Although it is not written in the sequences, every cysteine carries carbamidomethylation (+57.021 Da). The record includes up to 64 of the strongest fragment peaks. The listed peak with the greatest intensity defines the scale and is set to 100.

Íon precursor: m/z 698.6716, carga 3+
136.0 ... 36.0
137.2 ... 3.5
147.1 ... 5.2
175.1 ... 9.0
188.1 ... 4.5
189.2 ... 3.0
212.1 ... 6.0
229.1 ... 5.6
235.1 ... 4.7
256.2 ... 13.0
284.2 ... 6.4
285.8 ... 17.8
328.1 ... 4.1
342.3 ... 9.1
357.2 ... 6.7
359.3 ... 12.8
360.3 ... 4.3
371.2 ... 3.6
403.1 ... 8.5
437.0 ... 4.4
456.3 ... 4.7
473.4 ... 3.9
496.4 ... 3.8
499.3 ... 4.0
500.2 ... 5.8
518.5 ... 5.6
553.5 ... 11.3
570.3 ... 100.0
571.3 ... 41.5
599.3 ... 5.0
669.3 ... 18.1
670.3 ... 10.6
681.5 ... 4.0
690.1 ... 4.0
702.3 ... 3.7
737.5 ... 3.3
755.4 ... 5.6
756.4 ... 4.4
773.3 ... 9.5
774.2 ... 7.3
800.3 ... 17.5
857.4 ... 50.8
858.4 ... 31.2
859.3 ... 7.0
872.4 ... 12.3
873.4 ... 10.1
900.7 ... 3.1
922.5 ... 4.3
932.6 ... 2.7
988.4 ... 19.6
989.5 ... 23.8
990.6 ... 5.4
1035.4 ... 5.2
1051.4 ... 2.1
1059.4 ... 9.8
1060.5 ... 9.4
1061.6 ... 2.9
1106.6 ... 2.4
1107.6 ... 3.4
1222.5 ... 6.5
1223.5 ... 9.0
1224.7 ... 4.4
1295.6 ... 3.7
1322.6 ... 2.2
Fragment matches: 136.0 Imm-Y, 147.1 a2, 175.1 y1, 256.2 b3-H2O, 285.8 y5 2+, 359.3 y3, 360.3 y3 13C, 403.1 b4, 456.3 y4-NH3, 473.4 y4, 570.3 y5, 571.3 y5 13C, 669.3 y6, 702.3 b7, 755.4 b8-H2O, 773.3 b8, 800.3 y7, 857.4 y8, 858.4 y8 13C, 872.4 b9, 988.4 y9, 1035.4 b10, 1059.4 y10, 1106.6 b11, 1222.5 y11
Rank 1: SSVEIDAAVYAMGMVPNPSR - 99%
Modified residues: none; Chemical formula: C89H144N24O30S2; Bond coverage: 13 of 19; From protein: Apolipoprotein Bb, tandem duplicate 1 isoform X1 (apobb.1, A0A8M2B7H0); Location: 386-405; Organism: Danio rerio; Order not fixed by the main ion series: S1-E4, I5-A7, P18-S19

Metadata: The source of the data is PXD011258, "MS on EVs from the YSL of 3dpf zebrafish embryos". Species: Danio rerio. Experimental condition: material: extracellular vesicles. Protein cleavage by trypsin. Spectra were recorded on LTQ Orbitrap using HCD fragmentation. Fragment tolerance: 0.5 m/z.